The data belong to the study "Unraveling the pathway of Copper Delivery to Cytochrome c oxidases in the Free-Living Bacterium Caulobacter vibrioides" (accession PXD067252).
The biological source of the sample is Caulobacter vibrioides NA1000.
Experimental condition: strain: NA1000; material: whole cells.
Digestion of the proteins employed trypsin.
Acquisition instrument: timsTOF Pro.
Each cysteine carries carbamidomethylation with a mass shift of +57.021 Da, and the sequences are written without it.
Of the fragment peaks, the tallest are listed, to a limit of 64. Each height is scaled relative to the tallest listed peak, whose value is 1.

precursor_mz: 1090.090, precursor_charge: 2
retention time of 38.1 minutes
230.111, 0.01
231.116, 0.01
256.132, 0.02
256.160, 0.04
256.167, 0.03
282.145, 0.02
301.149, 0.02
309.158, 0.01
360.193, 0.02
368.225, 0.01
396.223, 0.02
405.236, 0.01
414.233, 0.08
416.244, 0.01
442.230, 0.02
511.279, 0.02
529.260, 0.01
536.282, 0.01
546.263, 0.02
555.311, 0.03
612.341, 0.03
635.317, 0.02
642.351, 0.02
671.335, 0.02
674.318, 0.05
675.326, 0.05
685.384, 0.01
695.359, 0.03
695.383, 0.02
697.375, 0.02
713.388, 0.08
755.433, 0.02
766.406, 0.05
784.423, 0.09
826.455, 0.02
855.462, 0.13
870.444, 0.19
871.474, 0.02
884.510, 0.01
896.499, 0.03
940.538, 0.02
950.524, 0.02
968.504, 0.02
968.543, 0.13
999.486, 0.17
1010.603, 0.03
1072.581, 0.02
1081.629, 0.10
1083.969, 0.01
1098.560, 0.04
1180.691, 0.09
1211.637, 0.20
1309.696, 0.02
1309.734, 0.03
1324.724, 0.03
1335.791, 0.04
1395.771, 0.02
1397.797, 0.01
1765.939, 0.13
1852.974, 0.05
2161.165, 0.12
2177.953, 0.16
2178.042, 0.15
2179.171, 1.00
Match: AAIASPTTAAIIVEPVQGEGGAR [very strong, 99%]
Mods: none; Elemental formula: C94H159N27O32; Theoretical neutral mass: 2178.1644 Da; Intensity explained: 74%; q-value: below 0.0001; Source protein: Acetylornithine aminotransferase 2 (argD2, Q9A652); Protein's organism: Caulobacter vibrioides
Peak annotations:
mz,ion
360.193,y4
546.263,y6
674.318,y7
870.444,y9
999.486,y10
1098.560,y11
1211.637,y12
1324.724,y13
1395.771,y14
1765.939,y18
1852.974,y19
256.167,b3
414.233,b5
511.279,b6
612.341,b7
713.388,b8
784.423,b9
855.462,b10
968.543,b11
1081.629,b12
1180.691,b13
1309.734,b14
396.223,b5-H2O
695.383,b8-H2O
766.406,b9-H2O
950.524,b11-H2O
685.384,a8
2179.171,precursor
256.132,int. ASP
442.230,int. PTTAA
555.311,int. PTTAAI